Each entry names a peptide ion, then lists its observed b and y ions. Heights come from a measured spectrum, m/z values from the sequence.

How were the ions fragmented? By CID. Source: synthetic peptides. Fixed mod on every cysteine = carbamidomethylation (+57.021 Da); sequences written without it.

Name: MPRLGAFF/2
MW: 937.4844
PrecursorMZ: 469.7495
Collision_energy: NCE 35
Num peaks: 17
166.086 33 y1
229.101 2 b2
313.155 33 y2
313.676 5 b6^2
355.703 3 y6^2
384.192 3 y3
385.202 12 b3
387.210 36 b7^2
404.229 34 y7^2
441.213 7 y4
498.286 6 b4
554.297 5 y5
555.307 8 b5
626.344 46 b6
710.398 10 y6
773.413 100 b7
807.451 54 y7

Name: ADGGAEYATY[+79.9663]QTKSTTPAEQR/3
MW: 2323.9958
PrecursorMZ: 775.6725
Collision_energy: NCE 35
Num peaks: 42
244.093 2 b3
252.132 1 y4^2
301.114 11 b4
303.178 10 y2
351.182 4 y6^2
372.151 8 b5
401.706 1 y7^2
432.220 4 y3
445.222 1 y8^2
501.194 20 b6
503.257 4 y4
509.270 10 y9^2
559.794 9 y10^2
600.310 95 y5
623.823 7 y11^2
664.257 25 b7
701.358 71 y6
718.790 20 b13^2
735.294 19 b8
745.338 40 y12^2
762.306 17 b14^2
795.862 44 y13^2
802.405 41 y7
812.830 17 b15^2
831.380 80 y14^2
836.342 17 b9
863.354 15 b16^2
889.437 100 y8
912.912 83 y15^2
947.399 1 b18^2
977.433 39 y16^2
1011.920 3 b19^2
1012.952 32 y17^2
1017.532 2 y9
1041.462 20 y18^2
1069.973 11 y19^2
1079.372 5 b10
1118.580 2 y10
1127.487 4 y20^2
1207.430 7 b11
1308.478 16 b12
1523.605 1 b14

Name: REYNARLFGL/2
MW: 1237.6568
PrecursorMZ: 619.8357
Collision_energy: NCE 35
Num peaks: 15
189.123 1 y2
286.151 2 b2
336.192 2 y3
395.701 11 b6^2
449.276 2 y4
452.243 2 b7^2
525.778 4 b8^2
554.288 16 b9^2
563.257 100 b4
605.377 2 y5
634.294 3 b5
676.414 2 y6
790.457 3 y7
953.520 9 y8
1082.563 9 y9

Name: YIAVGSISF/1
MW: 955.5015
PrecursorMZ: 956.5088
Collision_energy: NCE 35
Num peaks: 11
277.155 4 b2
348.192 6 b3
366.202 6 y3
447.260 13 b4
504.282 13 b5
510.256 15 y5
591.314 53 b6
609.324 64 y6
680.361 55 y7
704.398 100 b7
791.430 70 b8

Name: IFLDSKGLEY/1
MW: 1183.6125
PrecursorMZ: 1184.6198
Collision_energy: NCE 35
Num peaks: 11
489.271 2 b4
576.303 4 b5
609.324 5 y5
696.356 14 y6
704.398 11 b6
761.419 11 b7
811.383 5 y7
874.503 27 b8
924.467 5 y8
1003.546 100 b9
1071.536 1 y9